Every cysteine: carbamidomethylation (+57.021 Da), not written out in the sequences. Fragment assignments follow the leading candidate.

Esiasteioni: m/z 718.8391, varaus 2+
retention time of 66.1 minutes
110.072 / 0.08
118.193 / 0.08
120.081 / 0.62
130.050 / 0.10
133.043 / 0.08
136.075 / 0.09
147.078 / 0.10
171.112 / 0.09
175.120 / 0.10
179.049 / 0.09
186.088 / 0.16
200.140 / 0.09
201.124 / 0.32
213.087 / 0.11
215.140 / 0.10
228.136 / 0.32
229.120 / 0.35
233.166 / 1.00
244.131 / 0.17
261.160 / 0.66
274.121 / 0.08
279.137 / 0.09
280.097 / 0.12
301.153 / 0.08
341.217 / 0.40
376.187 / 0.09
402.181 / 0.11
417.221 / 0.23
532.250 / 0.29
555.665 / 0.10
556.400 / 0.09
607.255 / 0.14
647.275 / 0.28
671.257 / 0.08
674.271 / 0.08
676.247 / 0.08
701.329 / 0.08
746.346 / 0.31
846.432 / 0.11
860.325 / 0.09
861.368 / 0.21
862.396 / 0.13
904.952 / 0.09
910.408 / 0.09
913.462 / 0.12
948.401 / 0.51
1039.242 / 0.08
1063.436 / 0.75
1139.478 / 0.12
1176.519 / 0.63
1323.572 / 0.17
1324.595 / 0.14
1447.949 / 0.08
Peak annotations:
mz,ion
175.120,y1 +R
417.221,y3 +NQ
532.250,y4 +D
647.275,y5 +D
746.346,y6 +V
861.368,y7 +D
948.401,y8 +S
1063.436,y9 +D
1176.519,y10 +I
1323.572,y11 +F
261.160,b2 +IF
233.166,a2
201.124,internal ID-CO
229.120,internal ID
376.187,internal FID
120.081,imm(F)
Best match: IFIDSDVDDNQR (almost certain, 99%)
Calculated monoisotopic mass: 1435.6579 Da | Intensity explained: 61% | Bond coverage: 10 of 11 | Protein: Protein disulfide-isomerase (p4hb, A0A0R4IPV5) | Residues: 287-298 | Taxon: Danio rerio | Neutral mass: 1435.664 Da | Specificity: one end was not made by the enzyme

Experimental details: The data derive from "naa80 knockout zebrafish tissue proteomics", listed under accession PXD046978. Taxonomy: Danio rerio. Zebrafish carrying CRISPR knockout alleles of naa80, the actin N-terminal acetyltransferase, were used to test whether Naa80 acetylates actins in vivo. Skeletal muscle, heart and gut from wild-type, heterozygous and homozygous (two allele) adult fish were analysed by shotgun proteomics to read actin N-terminal acetylation status. The sample: material: gut; genotype: wild type. Proteins were cut into peptides with trypsin. Acquisition details: instrument Orbitrap Exploris 480, fragmentation HCD.